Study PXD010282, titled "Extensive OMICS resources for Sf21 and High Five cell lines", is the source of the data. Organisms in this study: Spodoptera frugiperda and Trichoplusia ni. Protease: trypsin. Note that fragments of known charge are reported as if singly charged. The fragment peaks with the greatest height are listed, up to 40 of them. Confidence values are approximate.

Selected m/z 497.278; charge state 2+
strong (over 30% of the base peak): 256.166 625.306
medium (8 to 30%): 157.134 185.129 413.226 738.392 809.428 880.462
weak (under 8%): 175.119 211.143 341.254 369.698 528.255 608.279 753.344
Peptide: LAALPDTHR 0.99
Modifications: none; Elemental formula: C43H72N14O13; Calculated monoisotopic mass: 992.5403 Da; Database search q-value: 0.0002; From protein: Exportin-2 (LOC113494292, A0A7E5VJ98); Measured neutral mass: 992.541 Da; Stretches of unproven order: T7-H8
Assigned peaks:
| m/z | ion |
|---|---|
| 625.306 | y5 |
| 256.166 | b3 |
| 809.428 | y7 |
| 185.129 | b2 |
| 413.226 | y3 |
| 157.134 | a2 |
| 880.462 | y8 |
| 738.392 | y6 |
| 175.119 | y1 |
| 211.143 | int LP |
| 528.255 | y4 |
| 608.279 | y5-NH3 |
| 369.698 | y6++ |